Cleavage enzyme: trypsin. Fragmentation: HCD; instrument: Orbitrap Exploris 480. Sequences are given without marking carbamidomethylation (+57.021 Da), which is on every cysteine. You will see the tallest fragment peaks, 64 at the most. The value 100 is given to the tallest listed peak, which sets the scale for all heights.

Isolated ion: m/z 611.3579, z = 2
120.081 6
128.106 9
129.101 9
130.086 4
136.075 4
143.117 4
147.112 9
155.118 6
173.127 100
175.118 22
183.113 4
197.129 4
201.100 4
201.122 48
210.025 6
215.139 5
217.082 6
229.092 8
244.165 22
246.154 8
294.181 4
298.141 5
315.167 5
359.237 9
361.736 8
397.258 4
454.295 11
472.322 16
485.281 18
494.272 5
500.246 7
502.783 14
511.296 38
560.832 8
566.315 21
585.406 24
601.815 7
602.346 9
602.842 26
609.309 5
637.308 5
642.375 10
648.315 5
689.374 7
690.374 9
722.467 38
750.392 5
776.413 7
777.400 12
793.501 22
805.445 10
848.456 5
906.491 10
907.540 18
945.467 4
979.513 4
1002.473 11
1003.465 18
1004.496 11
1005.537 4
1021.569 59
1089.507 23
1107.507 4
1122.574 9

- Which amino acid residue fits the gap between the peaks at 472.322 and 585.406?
  The residue mass of leucine or isoleucine (L/I) is 113.084, which matches the gap of 113.084.

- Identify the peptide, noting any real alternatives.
  TVNNAHLLLAR
ID confidence: 99%

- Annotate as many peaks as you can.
  * 175.118 = y1
* 246.154 = y2
* 359.237 = y3
* 472.322 = y4
* 585.406 = y5
* 722.467 = y6
* 361.736 = y6²⁺
* 793.501 = y7
* 397.258 = y7²⁺
* 907.540 = y8
* 511.296 = y9²⁺
* 560.832 = y10²⁺
* 201.122 = b2
* 315.167 = b3
* 500.246 = b5
* 637.308 = b6
* 750.392 = b7
* 502.783 = y9-NH3²⁺
* 183.113 = b2-H2O
* 298.141 = b3-NH3
* 173.127 = a2
* 609.309 = a6
* 602.346 = prec-H2O²⁺
* 602.842 = prec-NH3²⁺
* 229.092 = int. NN

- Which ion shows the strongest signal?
  You are looking at a2 at m/z 173.127, which corresponds to the first 2 residues (TV), charge 1+, minus CO.

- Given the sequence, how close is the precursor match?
  We calculate m/z 611.3568, so the error is +1.9 ppm.